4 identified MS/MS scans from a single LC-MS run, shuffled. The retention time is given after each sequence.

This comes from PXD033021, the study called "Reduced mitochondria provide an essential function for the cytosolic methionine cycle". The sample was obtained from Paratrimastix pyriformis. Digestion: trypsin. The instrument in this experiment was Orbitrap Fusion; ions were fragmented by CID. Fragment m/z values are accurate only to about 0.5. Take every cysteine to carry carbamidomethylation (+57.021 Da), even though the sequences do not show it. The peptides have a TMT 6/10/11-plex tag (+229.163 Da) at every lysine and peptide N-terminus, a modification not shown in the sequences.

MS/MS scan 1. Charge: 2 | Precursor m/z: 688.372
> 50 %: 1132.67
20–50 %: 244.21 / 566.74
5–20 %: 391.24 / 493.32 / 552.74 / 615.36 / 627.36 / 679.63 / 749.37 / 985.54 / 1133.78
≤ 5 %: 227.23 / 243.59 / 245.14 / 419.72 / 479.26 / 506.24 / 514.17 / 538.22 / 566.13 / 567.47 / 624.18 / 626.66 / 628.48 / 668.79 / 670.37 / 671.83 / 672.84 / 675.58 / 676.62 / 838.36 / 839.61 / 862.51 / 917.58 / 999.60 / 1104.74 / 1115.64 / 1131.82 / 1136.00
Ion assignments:
244.21,y2
391.24,y3
493.32,b6(2+)
514.17,b2
566.74,b7(2+)
615.36,b8(2+)
627.36,b3
628.48,b3 iso1
679.63,prec-H2O(2+)
749.37,y6
838.36,b5
862.51,y7
985.54,b6
1104.74,a7
1132.67,b7
1133.78,b7 iso1
Call: FHLPNFFPQ (confidence 0.99)
RT: 135.0 min

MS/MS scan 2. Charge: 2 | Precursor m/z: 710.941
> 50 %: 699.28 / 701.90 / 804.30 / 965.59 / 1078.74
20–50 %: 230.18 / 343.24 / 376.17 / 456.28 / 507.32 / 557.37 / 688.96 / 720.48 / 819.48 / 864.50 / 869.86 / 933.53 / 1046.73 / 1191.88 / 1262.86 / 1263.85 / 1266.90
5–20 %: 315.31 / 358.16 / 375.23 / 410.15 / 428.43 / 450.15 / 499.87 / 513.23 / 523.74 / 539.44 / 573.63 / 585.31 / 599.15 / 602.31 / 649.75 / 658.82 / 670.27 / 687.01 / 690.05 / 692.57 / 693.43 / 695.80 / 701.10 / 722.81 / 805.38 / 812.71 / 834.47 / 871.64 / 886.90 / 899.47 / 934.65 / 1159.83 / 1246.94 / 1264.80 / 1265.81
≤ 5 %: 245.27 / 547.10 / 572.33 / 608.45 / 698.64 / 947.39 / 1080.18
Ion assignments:
245.27,y2-NH3
315.31,a1
343.24,b1
358.16,y3-NH3
375.23,y3
428.43,a2
456.28,b2
539.44,b3-H2O
557.37,b3
585.31,y5-NH3
602.31,y5
692.57,a4
701.90,prec-H2O(2+)
720.48,b4
819.48,b5
864.50,y7
933.53,b6
934.65,b6 iso1
965.59,y8
1046.73,b7
1078.74,y9
1159.83,b8
1246.94,b9
Call: LLTYVNILSR (confidence 0.99)
RT: 134.5 min

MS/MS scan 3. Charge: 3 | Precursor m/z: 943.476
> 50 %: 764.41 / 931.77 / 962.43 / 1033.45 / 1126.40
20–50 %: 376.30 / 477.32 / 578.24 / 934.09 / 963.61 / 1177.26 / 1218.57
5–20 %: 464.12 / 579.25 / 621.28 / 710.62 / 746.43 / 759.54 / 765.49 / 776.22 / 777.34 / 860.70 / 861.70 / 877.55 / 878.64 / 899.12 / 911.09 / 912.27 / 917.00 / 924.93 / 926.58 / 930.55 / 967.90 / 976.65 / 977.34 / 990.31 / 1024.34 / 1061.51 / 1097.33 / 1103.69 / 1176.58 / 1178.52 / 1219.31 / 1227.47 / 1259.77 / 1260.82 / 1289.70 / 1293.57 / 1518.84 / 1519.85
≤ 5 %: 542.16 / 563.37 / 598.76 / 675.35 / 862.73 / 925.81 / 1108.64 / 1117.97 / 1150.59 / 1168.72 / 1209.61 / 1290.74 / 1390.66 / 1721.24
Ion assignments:
376.30,y1
464.12,b2
477.32,y2
578.24,y3
579.25,y3 iso1
675.35,b4
746.43,y4-H2O
764.41,y4
765.49,y4 iso1
776.22,y11-H2O(2+) or b5
877.55,y5
878.64,y5 iso1
924.93,y14-H2O(2+)
930.55,y6-H2O
931.77,b14-H2O(2+)
934.09,y14(2+)
962.43,b6
963.61,b6 iso1
976.65,b15(2+)
1033.45,b16(2+)
1108.64,y7
1126.40,b17(2+)
1176.58,b18(2+)
1178.52,y8-NH3
1218.57,b19-H2O(2+)
1259.77,b9
1260.82,b9 iso1
1293.57,y9-NH3
1518.84,b11
1519.85,b11 iso1
Call: AYPNTWPSLCVDSCALWTTK (confidence 0.99)
RT: 143.6 min

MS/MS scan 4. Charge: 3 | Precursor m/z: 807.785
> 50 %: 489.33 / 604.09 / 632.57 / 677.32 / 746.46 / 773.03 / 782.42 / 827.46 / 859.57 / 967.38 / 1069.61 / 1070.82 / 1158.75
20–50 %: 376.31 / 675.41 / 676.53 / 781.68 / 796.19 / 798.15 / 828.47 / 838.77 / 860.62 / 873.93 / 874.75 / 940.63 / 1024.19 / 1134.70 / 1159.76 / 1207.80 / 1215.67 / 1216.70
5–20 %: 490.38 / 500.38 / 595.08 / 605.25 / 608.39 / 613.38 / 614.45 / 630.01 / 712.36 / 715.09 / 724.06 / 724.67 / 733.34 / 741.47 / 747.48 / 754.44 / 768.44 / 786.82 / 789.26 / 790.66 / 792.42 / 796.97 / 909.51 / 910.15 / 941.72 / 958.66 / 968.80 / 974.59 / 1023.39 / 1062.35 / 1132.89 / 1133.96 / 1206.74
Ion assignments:
376.31,y1
489.33,y2
490.38,y2 iso1
500.38,b3
604.09,b9(2+)
608.39,y10(2+)
613.38,b4
632.57,b10(2+)
675.41,y4
677.32,y11(2+)
712.36,b5
724.67,b12(2+)
741.47,y12(2+)
746.46,y5
747.48,y5 iso1
773.03,b13-H2O(2+)
798.15,y13(2+)
827.46,b6
828.47,b6 iso1
838.77,b14(2+)
859.57,y6
860.62,y6 iso1
873.93,b15(2+)
909.51,b16(2+)
940.63,b7
941.72,b7 iso1
967.38,b17(2+)
974.59,y7
1023.39,b18(2+)
1069.61,b8
1158.75,y9
1159.76,y9 iso1
1206.74,b9
1215.67,y10
1216.70,y10 iso1
Call: AQALVDLEHGPSDLAADLK (confidence 0.99)
RT: 123.0 min